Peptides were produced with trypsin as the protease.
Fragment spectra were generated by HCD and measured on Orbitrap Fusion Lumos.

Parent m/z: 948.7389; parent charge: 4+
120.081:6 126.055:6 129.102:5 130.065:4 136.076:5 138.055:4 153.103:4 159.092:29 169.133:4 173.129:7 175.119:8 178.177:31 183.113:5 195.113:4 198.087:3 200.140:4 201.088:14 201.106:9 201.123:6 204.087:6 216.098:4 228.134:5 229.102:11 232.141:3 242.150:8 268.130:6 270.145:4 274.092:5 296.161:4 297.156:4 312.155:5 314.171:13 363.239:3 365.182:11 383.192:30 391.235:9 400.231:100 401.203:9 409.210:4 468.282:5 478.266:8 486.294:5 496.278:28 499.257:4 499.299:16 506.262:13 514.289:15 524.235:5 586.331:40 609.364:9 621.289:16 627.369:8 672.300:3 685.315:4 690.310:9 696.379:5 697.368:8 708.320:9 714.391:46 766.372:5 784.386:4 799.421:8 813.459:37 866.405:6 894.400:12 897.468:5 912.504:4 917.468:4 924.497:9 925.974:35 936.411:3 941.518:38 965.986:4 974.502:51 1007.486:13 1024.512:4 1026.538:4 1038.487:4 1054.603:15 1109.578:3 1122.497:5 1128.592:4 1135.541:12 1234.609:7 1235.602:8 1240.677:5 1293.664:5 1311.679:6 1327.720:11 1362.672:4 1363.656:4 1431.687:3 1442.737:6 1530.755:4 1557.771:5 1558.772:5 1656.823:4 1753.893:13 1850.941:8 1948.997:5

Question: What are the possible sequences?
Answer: EALSIIGDINTTTVSTPMPPPVDDSWLQVQSVPAGR [0.99]

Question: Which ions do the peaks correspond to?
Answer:
m/z 175.119: y1
m/z 232.141: y2
m/z 400.231: y4
m/z 499.299: y5
m/z 586.331: y6
m/z 714.391: y7
m/z 813.459: y8
m/z 941.518: y9
m/z 1054.603: y10
m/z 1240.677: y11
m/z 1327.720: y12
m/z 1442.737: y13
m/z 1557.771: y14
m/z 1656.823: y15
m/z 1753.893: y16
m/z 1850.941: y17
m/z 925.974: y17++
m/z 974.502: y18++
m/z 201.088: b2
m/z 314.171: b3
m/z 401.203: b4
m/z 514.289: b5
m/z 627.369: b6
m/z 799.421: b8
m/z 912.504: b9
m/z 1026.538: b10
m/z 696.379: y7-H2O
m/z 697.368: y7-NH3
m/z 924.497: y9-NH3
m/z 917.468: y17-NH3++
m/z 965.986: y18-NH3++
m/z 296.161: b3-H2O
m/z 383.192: b4-H2O
m/z 496.278: b5-H2O
m/z 609.364: b6-H2O
m/z 1109.578: b11-H2O
m/z 1311.679: b13-H2O
m/z 486.294: a5
m/z 173.129: int. LS-CO
m/z 183.113: int. LS-H2O
m/z 195.113: int. PP
m/z 198.087: int. NT-H2O
m/z 200.140: int. IN-CO
m/z 201.106: int. PM-CO
m/z 201.123: int. LS
m/z 216.098: int. NT
m/z 228.134: int. IN
m/z 229.102: int. PM
m/z 242.150: int. LQ
m/z 312.155: int. PVD
m/z 391.235: int. PPPV
m/z 409.210: int. PPVD
m/z 506.262: int. PPPVD
m/z 524.235: int. PPVDD
m/z 621.289: int. PPPVDD
m/z 159.092: Imm-W
m/z 1558.772: y14 iso1

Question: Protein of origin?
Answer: Dynamin-1 (DNM1, Q05193, Homo sapiens), residues 737 to 772; number of other genes with the same peptide: 1.